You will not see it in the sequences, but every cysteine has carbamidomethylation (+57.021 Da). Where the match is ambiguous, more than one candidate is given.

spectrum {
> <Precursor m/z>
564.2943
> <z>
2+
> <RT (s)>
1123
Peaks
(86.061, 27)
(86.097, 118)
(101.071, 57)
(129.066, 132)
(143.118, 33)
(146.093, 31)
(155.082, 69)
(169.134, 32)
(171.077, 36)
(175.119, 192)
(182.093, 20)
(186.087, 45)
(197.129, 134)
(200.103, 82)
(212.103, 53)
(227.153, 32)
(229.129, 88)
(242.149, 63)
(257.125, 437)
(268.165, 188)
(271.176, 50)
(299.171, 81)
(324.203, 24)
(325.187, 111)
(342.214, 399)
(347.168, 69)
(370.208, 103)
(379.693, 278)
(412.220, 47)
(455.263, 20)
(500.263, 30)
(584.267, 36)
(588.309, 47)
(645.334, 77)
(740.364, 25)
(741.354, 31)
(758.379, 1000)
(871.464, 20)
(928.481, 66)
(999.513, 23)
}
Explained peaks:
| m/z | ion |
|---|---|
| 175.119 | y1 |
| 86.097 | imm. L/I |
| 200.103 | b2 |
| 928.481 | y9 |
| 101.071 | a1 |
| 588.309 | y5 |
| 500.263 | y10(2+) |
| 999.513 | y10 |
| 182.093 | b2-18 |
Candidate peptides: {"QAPTAALGQDR": 0.90}
Modifications: none; Chemical formula: C46H78N16O17; Error: +0.9 ppm; Intensity explained: 14%; Bond coverage: 4 of 10; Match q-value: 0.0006; Species: Rattus norvegicus

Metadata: Sample species: Rattus norvegicus. The study asks whether inhaled delta-9-tetrahydrocannabinol (THC) changes the protein cargo of extracellular vesicles circulating in rat cerebrospinal fluid. Male and female rats received acute (single 1 h session) or chronic (14 days) aerosolized THC or vehicle; CSF from 3 rats of the same sex and treatment was pooled per sample and EVs were analysed by label-free proteomics. The sample: strain: Wistar; material: cerebrospinal fluid extracellular vesicles; extract: size-exclusion EV isolation, RIPA lysis, tryptic digest. Protease for the digest: trypsin. Acquisition was done on Q Exactive HF-X.